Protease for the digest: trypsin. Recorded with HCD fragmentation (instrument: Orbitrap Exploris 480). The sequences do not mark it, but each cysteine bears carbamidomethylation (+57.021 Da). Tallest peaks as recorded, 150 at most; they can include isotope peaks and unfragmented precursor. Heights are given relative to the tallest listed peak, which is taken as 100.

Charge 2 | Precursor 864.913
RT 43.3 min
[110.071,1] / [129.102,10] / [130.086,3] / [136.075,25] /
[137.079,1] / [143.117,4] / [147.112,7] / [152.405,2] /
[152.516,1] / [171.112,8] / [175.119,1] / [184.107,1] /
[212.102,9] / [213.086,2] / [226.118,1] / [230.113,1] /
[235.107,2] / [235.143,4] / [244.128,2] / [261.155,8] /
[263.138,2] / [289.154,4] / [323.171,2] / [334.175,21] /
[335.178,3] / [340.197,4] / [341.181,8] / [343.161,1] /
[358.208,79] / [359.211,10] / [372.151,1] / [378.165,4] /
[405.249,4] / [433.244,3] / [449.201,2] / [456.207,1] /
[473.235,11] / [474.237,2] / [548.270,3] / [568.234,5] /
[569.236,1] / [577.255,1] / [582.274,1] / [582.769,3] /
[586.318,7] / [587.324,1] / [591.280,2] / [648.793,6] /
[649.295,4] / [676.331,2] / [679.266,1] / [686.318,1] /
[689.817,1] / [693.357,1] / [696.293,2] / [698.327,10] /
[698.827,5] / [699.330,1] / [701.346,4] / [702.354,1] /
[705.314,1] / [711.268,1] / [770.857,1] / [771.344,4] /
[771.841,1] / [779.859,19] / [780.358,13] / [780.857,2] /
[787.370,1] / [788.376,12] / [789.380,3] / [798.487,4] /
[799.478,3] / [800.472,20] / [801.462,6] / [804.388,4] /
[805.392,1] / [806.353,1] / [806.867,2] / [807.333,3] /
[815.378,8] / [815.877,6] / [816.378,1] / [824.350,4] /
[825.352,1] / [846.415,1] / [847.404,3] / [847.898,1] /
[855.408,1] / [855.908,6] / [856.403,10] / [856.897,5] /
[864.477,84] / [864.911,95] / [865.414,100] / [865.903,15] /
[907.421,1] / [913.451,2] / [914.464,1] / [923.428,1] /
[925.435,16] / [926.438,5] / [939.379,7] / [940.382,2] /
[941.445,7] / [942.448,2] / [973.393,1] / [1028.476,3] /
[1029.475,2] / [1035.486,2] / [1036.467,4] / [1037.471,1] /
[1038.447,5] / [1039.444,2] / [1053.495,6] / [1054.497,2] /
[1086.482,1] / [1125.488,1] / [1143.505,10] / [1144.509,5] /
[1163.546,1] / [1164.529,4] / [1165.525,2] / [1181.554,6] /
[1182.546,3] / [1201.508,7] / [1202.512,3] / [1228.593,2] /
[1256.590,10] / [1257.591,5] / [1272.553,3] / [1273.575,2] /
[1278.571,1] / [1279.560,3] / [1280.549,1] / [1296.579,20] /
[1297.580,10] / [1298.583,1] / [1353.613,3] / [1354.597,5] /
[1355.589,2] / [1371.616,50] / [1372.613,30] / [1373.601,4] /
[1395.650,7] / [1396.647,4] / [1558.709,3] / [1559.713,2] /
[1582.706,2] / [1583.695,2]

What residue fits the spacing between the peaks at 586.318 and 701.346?
The step is 115.028; aspartate (D) has residue mass 115.027 and matches it.

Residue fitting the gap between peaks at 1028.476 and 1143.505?
The gap amounts to 115.029; the matching residue is aspartate (D) at residue mass 115.027.

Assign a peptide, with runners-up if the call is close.
VAYVDQQHSDIDPNK
P(correct): 99%
Alternatives: none

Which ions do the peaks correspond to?
147.11  y1
261.16  y2
358.21  y3
473.24  y4
586.32  y5
701.35  y6
788.38  y7
925.44  y8
1053.50  y9
1181.55  y10
591.28  y10^2
1296.58  y11
648.79  y11^2
1395.65  y12
698.33  y12^2
1558.71  y13
779.86  y13^2
815.38  y14^2
171.11  b2
334.18  b3
433.24  b4
548.27  b5
676.33  b6
804.39  b7
941.45  b8
1028.48  b9
1143.51  b10
1256.59  b11
1371.62  b12
1582.71  b14
129.10  y1-18
130.09  y1-17
244.13  y2-17
340.20  y3-18
341.18  y3-17
456.21  y4-17
771.34  y7-17
907.42  y8-18
1035.49  y9-18
1036.47  y9-17
1163.55  y10-18
1164.53  y10-17
582.27  y10-18^2
582.77  y10-17^2
1278.57  y11-18
1279.56  y11-17
689.82  y12-17^2
770.86  y13-18^2
806.87  y14-17^2
923.43  b8-18
1125.49  b10-18
1353.61  b12-18
1354.60  b12-17
143.12  a2
405.25  a4
913.45  a8
1228.59  a11
855.91  precursor-18^2
856.40  precursor-17^2
864.91  precursor^2
184.11  internal PN-28
212.10  internal PN
213.09  internal DP
235.11  internal AY
235.14  internal YV-28
263.14  internal YV
343.16  internal VDQ
372.15  internal DQQ
378.17  internal YVD
449.20  internal AYVD
110.07  Imm-H
136.08  Imm-Y
137.08  Imm-Y M+1
335.18  b3 M+1
359.21  y3 M+1
474.24  y4 M+1
587.32  y5 M+1
649.30  y11^2 M+1
698.83  y12^2 M+1
699.33  y12^2 M+2
702.35  y6 M+1
780.36  y13^2 M+1
780.86  y13^2 M+2
789.38  y7 M+1
805.39  b7 M+1
815.88  y14^2 M+1
816.38  y14^2 M+2
856.90  precursor-17^2 M+1
865.41  precursor^2 M+1
926.44  y8 M+1
942.45  b8 M+1
1029.48  b9 M+1
1037.47  y9-17 M+1
1054.50  y9 M+1
1144.51  b10 M+1
1165.53  y10-17 M+1
1257.59  b11 M+1
1297.58  y11 M+1
1298.58  y11 M+2
1355.59  b12-17 M+1
1372.61  b12 M+1
1396.65  y12 M+1
1559.71  y13 M+1

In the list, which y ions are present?
y1, y2, y3, y4, y5, y6, y7, y8, y9, y10, y11, y12, y13 and y14.

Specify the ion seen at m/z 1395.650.
Peak at m/z 1395.650, assigned y12: the last 12 residues (VDQQHSDIDPNK), charge 1+.